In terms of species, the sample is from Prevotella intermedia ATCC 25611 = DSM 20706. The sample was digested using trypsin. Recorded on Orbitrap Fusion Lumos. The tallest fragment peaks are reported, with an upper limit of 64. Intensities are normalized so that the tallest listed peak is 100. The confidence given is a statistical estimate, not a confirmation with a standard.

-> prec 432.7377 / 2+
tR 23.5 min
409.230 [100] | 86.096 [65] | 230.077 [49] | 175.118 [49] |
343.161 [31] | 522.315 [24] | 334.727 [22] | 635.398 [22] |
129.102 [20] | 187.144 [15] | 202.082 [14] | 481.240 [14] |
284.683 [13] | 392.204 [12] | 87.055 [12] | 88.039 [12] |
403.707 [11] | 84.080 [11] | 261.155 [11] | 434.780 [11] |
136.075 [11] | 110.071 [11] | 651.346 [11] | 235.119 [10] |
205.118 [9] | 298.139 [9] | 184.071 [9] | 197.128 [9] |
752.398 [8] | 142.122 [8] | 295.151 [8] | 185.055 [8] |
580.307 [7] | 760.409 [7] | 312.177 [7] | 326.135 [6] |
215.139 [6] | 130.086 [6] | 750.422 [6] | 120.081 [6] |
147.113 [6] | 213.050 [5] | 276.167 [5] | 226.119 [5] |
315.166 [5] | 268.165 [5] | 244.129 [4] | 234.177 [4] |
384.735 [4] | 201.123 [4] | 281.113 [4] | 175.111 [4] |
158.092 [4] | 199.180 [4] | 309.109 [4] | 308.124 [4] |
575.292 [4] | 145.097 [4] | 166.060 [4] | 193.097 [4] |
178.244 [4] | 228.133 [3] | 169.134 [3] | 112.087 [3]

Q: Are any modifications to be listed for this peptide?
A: None.

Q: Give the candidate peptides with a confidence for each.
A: NDLLPHR
Confidence: 0.99
Competing matches: n/a

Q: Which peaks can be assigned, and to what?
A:
  86.096 Imm-L/I
  87.055 a1
  88.039 Imm-D
  110.071 Imm-H
  112.087 Imm-R-NH3
  158.092 y1-NH3
  175.118 y1
  202.082 a2
  213.050 b2-NH3
  230.077 b2
  235.119 PH internal
  295.151 y2-NH3
  312.177 y2
  315.166 a3
  326.135 b3-NH3
  343.161 b3
  392.204 y3-NH3
  409.230 y3
  522.315 y4
  635.398 y5
  750.422 y6
Likely interfering peptide: LTAVGYNK, 2+, precursor 433.24. Ions: y1 147.113, b2 215.139, y2 261.155, y4 481.240, y5 580.307, y6 651.346, y7 752.398